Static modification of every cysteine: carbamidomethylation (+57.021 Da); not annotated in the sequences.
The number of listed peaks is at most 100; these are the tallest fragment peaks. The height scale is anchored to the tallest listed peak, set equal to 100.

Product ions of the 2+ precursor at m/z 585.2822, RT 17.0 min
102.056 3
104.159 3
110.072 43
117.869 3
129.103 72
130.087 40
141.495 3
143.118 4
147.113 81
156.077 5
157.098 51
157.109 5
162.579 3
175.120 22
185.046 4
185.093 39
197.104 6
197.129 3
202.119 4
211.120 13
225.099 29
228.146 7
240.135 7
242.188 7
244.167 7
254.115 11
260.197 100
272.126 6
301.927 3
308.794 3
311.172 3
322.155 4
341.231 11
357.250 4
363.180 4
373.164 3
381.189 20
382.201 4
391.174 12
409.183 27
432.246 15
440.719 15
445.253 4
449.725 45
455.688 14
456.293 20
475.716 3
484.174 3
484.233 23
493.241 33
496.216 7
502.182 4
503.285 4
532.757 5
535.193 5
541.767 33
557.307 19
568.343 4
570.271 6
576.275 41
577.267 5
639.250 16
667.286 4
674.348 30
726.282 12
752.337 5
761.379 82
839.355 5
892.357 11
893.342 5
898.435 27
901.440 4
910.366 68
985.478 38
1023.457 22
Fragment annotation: imm. H = 110.072, y1-H2O+ = 129.103, y1-NH3+ = 130.087, y1+ = 147.113, a2+ = 157.098, b2+ = 185.093, int. SH-CO = 197.104, int. SH = 225.099, y2-H2O+ = 242.188, b3-H2O+ = 254.115, y2+ = 260.197, b3+ = 272.126, int. PSH = 322.155, y8++ = 381.189, b4-H2O+ = 391.174, b4+ = 409.183, y4+ = 432.246, y9-H2O++ = 440.719, y9++ = 449.725, b10++ = 455.688, y10-H2O++ = 484.233, y10++ = 493.241, b5+ = 496.216, y5+ = 503.285, y11-H2O++ = 532.757, y11++ = 541.767, parent-H2O++ = 576.275, b7+ = 667.286, y7+ = 674.348, y8+ = 761.379, b10-H2O+ = 892.357, b10-NH3+ = 893.342, y9+ = 898.435, b10+ = 910.366, y10+ = 985.478, b11+ = 1023.457
Ranking:
1. SPSHSGNAGDLK - near certain
Modified residues: none
Calculated monoisotopic mass: 1168.5473 Da
Mass error: +2.2 ppm
Neutral mass: 1168.550 Da

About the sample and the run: Organism of origin: Homo sapiens. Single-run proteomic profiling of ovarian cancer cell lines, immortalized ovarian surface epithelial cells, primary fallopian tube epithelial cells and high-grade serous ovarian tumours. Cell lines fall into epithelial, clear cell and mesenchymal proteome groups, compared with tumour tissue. Experimental condition: material: cell line; strain: IGROV1. Digestion protease: trypsin. Ion dissociation was performed by HCD.